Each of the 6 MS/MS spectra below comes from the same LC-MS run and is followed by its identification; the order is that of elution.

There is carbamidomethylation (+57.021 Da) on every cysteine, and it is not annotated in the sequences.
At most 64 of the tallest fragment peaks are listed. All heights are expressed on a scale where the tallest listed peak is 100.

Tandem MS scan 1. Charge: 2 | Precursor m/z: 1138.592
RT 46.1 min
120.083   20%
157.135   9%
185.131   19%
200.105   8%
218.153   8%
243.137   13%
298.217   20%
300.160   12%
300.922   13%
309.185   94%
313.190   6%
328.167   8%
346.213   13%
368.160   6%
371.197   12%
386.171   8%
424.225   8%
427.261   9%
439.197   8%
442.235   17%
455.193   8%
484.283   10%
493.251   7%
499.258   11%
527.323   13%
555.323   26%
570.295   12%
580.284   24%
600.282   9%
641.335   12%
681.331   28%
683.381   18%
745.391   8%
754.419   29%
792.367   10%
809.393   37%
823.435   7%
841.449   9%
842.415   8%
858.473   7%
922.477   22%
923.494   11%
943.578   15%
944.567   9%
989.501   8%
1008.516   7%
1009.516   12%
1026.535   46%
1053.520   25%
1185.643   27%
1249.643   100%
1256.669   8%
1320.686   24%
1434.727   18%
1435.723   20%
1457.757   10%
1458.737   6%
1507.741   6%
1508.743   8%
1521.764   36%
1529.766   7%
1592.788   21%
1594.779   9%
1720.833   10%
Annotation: 157.135: a(2)+, 185.131: b(2)+, 200.105: int(AQ), 218.153: y(2)+, 243.137: int(LE), 298.217: b(3)+, 300.160: int(LEG), 328.167: int(GAQA), 346.213: y(4)+, 371.197: int(LEGA), 386.171: int(EGAQ), 427.261: b(4)+, 484.283: b(5)+, 493.251: y(5)+, 527.323: a(6)+, 555.323: b(6)+, 580.284: y(6)+, 681.331: y(7)+, 683.381: b(7)+, 745.391: y(8)-CH4SO+, 754.419: b(8)+, 792.367: y(8)-NH3+, 809.393: y(8)+, 823.435: b(9)-H2O+, 841.449: b(9)+, 922.477: y(9)+, 1008.516: b(11)-H2O+, 1009.516: b(11)-NH3+, 1026.535: b(11)+, 1053.520: y(10)+, 1185.643: y(12)-CH4SO+, 1249.643: y(12)+, 1320.686: y(13)+, 1434.727: y(14)+, 1435.723: y(14)+ 13C, 1457.757: y(15)-CH4SO+, 1521.764: y(15)+, 1592.788: y(16)+
Sequence: AILEGAQASNAPVMIQTSM[Oxidation]GAAK with an M+1 precursor - near certain, 99%
Calculated mass: 2274.1348 Da

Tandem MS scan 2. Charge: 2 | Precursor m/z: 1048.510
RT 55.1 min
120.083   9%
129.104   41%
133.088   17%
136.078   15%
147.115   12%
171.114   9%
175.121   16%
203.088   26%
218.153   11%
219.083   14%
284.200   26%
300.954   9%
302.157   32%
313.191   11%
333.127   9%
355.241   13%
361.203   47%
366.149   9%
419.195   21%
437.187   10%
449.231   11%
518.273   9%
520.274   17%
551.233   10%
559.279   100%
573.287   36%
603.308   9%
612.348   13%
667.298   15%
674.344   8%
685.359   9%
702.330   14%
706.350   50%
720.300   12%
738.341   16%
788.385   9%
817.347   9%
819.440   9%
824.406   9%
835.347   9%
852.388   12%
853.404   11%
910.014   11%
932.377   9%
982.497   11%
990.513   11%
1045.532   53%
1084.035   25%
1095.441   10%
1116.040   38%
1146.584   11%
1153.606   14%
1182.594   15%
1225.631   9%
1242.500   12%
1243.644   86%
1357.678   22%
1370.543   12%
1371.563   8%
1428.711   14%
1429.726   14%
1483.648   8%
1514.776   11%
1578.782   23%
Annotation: 120.083: imm F, 129.104: y(1)-H2O+, 147.115: y(1)+, 203.088: b(2)+, 218.153: y(2)+, 219.083: int(AM[Oxidation]), 302.157: b(3)+, 333.127: int(M[Oxidation]AN), 437.187: int(FAM[Oxidation]A), 449.231: b(4)+, 559.279: y(5)+, 667.298: b(6)+, 674.344: b(7)-CH4SO+, 706.350: y(6)+, 738.341: b(7)+, 788.385: y(14)++, 819.440: y(7)+, 852.388: b(8)+, 1045.532: y(9)+, 1146.584: y(10)+, 1225.631: y(11)-H2O+, 1243.644: y(11)+, 1357.678: y(12)+, 1428.711: y(13)+, 1429.726: y(13)+ 13C
Sequence: AMVFAM[Oxidation]ANPTPEIFPDEAK with an M+1 precursor - near certain, 99%
Calculated mass: 2093.9802 Da

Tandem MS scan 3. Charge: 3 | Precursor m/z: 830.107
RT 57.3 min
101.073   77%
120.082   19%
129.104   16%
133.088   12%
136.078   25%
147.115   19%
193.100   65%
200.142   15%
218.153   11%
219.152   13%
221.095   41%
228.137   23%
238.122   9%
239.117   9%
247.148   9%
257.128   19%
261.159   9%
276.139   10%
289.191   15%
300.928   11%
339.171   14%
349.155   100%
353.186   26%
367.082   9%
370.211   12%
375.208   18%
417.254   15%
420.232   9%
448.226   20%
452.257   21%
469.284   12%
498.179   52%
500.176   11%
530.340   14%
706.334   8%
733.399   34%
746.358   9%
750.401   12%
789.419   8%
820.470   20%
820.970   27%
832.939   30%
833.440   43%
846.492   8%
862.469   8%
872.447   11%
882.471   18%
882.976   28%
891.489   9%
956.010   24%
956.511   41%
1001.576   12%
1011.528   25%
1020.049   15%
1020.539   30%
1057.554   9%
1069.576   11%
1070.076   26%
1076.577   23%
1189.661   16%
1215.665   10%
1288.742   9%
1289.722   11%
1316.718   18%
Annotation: 101.073: imm Q, 120.082: imm F, 129.104: y(1)-H2O+, 136.078: imm Y, 147.115: y(1)+, 193.100: a(2)+, 200.142: y(2)-H2O+, 218.153: y(2)+, 221.095: b(2)+, 289.191: y(3)+, 349.155: b(3)+, 375.208: int(VQF), 417.254: y(4)+, 420.232: a(4)+, 448.226: b(4)+, 530.340: y(5)+, 706.334: b(6)-NH3+, 789.419: y(14)++, 832.939: y(15)++, 833.440: y(15)++ 13C, 882.471: y(16)++, 882.976: y(16)++ 13C, 956.010: y(17)++, 956.511: y(17)++ 13C, 1001.576: y(9)+, 1011.528: y(18)-NH3++, 1020.049: y(18)++, 1069.576: y(19)++, 1070.076: y(19)++ 13C, 1215.665: y(11)+, 1316.718: y(12)+
Sequence: GYQVQFVSNFTDVDDKIIQAAK with an M+2 precursor - near certain, 99%
Calculated mass: 2485.2489 Da

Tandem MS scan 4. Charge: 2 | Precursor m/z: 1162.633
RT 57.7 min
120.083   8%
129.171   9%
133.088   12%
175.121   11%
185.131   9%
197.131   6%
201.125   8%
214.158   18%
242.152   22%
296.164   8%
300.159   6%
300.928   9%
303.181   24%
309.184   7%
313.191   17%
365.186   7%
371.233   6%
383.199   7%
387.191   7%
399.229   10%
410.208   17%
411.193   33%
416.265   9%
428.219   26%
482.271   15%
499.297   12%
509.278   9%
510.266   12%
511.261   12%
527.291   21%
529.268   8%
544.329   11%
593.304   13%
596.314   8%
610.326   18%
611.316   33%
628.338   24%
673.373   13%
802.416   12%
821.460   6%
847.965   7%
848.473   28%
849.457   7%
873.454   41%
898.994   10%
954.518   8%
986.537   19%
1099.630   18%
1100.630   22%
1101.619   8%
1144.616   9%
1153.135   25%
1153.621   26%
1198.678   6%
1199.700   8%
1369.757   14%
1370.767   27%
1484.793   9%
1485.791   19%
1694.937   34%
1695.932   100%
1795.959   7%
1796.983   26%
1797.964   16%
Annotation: 175.121: y(1)+, 185.131: int(LA), 201.125: int(VT), 214.158: a(2)+, 242.152: b(2)+, 296.164: b(3)-NH3+, 300.159: int(LAD), 303.181: y(3)+, 313.191: b(3)+, 383.199: int(PIDG), 387.191: int(ADVT), 399.229: int(LADV), 410.208: b(4)-H2O+, 411.193: b(4)-NH3+, 416.265: y(4)+, 428.219: b(4)+, 499.297: a(5)+, 509.278: b(5)-H2O+, 510.266: b(5)-NH3+, 527.291: b(5)+, 544.329: y(5)+, 596.314: int(PIDGNV), 610.326: b(6)-H2O+, 611.316: b(6)-NH3+, 628.338: b(6)+, 673.373: y(6)+, 802.416: y(7)+, 821.460: b(8)-NH3+, 847.965: y(16)++, 848.473: y(16)++ 13C, 873.454: y(8)+, 986.537: y(9)+, 1099.630: y(10)+, 1100.630: y(10)+ 13C, 1153.135: precursor-NH3++, 1198.678: y(11)+, 1369.757: y(13)+, 1370.767: y(13)+ 13C, 1484.793: y(14)+, 1485.791: y(14)+ 13C, 1694.937: y(16)+, 1695.932: y(16)+ 13C, 1795.959: y(17)+
Sequence: QLADVTPIDGNVLIAEEQIGAR with an M+2 precursor - very likely, 90% or QLADVTPIDGN[Deamidated]VLIAEEQIGAR with an M+1 precursor - long shot, 5%
Calculated mass: 2321.2227 Da

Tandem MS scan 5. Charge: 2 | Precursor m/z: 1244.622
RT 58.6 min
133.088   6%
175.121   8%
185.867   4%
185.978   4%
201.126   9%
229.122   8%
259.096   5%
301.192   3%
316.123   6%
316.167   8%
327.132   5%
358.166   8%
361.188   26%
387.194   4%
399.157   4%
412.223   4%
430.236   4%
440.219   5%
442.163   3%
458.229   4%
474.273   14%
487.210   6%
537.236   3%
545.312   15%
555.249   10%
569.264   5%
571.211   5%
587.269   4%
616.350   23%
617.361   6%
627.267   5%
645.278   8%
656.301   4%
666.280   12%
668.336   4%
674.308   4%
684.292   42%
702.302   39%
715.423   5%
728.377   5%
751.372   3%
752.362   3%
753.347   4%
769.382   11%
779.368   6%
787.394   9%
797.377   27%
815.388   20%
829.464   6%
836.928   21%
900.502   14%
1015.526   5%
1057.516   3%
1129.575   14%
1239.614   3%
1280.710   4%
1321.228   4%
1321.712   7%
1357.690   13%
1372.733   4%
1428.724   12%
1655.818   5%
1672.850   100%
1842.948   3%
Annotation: 175.121: y(1)+, 201.126: a(2)+, 229.122: b(2)+, 259.096: int(EE), 316.167: int(PFA), 358.166: b(3)+, 361.188: y(3)+, 474.273: y(4)+, 487.210: b(4)+, 545.312: y(5)+, 616.350: y(6)+, 627.267: b(6)-H2O+, 645.278: b(6)+, 674.308: a(7)+, 684.292: b(7)-H2O+, 702.302: b(7)+, 715.423: y(7)+, 787.394: a(8)+, 797.377: b(8)-H2O+, 815.388: b(8)+, 829.464: y(8)+, 836.928: y(16)++, 900.502: y(9)+, 1015.526: y(10)+, 1129.575: y(11)+, 1357.690: y(13)+, 1428.724: y(14)+, 1655.818: y(16)-NH3+, 1672.850: y(16)+, 1842.948: y(18)+
Sequence: DIEEGTGIPFAIDNDANVAALGER with an M+1 precursor - near certain, 99%
Calculated mass: 2486.1925 Da

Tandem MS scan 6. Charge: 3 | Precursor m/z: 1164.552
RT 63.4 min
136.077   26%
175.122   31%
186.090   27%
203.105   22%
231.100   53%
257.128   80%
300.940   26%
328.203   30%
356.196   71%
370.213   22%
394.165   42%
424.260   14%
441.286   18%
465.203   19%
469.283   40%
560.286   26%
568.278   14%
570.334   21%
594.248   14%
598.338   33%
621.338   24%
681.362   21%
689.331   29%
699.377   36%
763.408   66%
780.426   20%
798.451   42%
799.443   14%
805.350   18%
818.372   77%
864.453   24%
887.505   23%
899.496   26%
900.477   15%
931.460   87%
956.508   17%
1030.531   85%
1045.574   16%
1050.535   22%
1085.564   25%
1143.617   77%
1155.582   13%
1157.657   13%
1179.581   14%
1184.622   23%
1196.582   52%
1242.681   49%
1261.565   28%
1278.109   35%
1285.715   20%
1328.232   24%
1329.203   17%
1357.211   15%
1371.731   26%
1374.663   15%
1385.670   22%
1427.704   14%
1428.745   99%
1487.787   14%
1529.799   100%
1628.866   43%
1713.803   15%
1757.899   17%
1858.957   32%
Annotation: 136.077: imm Y, 203.105: a(2)+, 231.100: b(2)+, 394.165: b(3)+, 465.203: b(4)+, 594.248: b(5)+, 763.408: y(6)+, 805.350: b(7)-H2O+, 864.453: y(7)+, 1050.535: y(8)+, 1179.581: y(9)+, 1278.109: y(20)++
Sequence: TEYAEQTIYPSMNHIWEAFEWTPYEQVK with an M+1 precursor - very likely, 90%
Calculated mass: 3489.5864 Da

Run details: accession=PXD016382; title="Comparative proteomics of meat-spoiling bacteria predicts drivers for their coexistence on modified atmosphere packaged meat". The sample: material: bacterial cells; medium: meat simulation medium; time: exponential growth phase. Proteolysis: trypsin. Instrument: Q Exactive HF-X; fragmentation: HCD.